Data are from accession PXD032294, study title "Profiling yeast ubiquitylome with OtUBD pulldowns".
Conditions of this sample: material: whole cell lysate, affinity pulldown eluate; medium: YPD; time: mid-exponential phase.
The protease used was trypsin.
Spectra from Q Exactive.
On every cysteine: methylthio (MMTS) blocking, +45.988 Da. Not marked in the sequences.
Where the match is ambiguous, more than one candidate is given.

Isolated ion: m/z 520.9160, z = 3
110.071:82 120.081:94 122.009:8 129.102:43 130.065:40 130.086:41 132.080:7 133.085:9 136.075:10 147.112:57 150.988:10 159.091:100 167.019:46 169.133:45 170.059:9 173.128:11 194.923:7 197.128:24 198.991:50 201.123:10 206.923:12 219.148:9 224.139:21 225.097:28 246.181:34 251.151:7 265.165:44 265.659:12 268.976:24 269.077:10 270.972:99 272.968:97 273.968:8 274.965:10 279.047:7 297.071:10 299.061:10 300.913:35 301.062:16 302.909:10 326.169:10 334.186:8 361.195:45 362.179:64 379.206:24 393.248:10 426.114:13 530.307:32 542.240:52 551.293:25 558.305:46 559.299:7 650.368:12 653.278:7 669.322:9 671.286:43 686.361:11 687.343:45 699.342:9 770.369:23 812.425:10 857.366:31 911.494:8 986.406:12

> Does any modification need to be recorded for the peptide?
Nope.

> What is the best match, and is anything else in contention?
QLHPVEWECFVK 0.99

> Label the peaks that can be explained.
110.071: imm H, 120.081: imm F, 129.102: y1-H2O, 130.086: y1-NH3, 147.112: y1, 159.091: imm W, 197.128: y3^2+, 224.139: b2-H2O, 246.181: y2, 251.151: LH internal, 269.077: CF-CO internal, 279.047: EC internal, 297.071: CF internal, 326.169: PVE internal, 334.186: HPV internal, 361.195: b3-H2O, 362.179: b3-NH3, 379.206: b3, 393.248: y3, 426.114: ECF internal, 542.240: y4, 558.305: b5-NH3, 653.278: y5-H2O, 671.286: y5, 686.361: b6-H2O, 687.343: b6-NH3, 857.366: y6, 986.406: y7

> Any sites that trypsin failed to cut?
No site was missed.

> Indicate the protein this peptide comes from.
1,3-beta-glucan synthase component FKS1 (FKS1, P38631), residues 878 to 889.

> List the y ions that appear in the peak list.
y1, y2, y3, y4, y5, y6 and y7.